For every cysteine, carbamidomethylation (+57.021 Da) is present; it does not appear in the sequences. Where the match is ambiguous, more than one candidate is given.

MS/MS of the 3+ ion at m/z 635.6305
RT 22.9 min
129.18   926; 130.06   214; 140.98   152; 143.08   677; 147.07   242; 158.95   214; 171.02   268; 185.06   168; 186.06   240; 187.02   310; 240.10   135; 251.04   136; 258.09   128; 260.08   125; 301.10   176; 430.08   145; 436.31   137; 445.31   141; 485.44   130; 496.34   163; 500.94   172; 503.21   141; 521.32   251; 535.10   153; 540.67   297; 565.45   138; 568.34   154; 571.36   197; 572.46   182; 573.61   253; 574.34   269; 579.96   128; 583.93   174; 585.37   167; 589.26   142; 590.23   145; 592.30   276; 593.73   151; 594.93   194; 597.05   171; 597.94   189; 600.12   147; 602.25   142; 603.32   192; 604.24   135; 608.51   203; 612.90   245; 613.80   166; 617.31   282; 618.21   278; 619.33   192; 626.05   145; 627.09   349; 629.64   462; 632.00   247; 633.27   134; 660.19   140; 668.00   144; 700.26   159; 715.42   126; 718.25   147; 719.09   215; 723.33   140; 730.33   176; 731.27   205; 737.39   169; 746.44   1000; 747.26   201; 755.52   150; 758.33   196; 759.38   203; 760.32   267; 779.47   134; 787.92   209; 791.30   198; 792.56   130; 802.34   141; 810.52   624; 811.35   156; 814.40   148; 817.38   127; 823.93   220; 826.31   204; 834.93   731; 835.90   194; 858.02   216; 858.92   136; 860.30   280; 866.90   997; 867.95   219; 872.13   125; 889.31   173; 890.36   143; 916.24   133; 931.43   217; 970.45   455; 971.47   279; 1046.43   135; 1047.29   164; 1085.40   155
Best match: DAVKGDGDEEEKEDQLK
Confidence: confident, 99%
Modifications: none
Error: +2.6 ppm
Source protein: Translocon-associated protein subunit alpha (A0A913XXX3)
Residues: 77-93
Neutral mass: 1903.870 Da
Assignments: 147.07 y1, 260.08 y2, 503.21 y4, 760.32 y6, 889.31 y7, 574.34 y9++, 660.19 y11++, 746.44 y13++, 810.52 y14++, 187.02 b2, 758.33 b8, 759.38 b14++, 129.18 y1-H2O, 158.95 a2, 258.09 a3, 629.64 prec-H2O+++

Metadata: Species: Exaiptasia diaphana. Sample details: material: host tissue fraction (symbionts removed). The proteins were cleaved with trypsin. Acquired on Orbitrap Fusion Lumos with HCD. Low-resolution MS/MS; allow 0.5 m/z on fragment masses.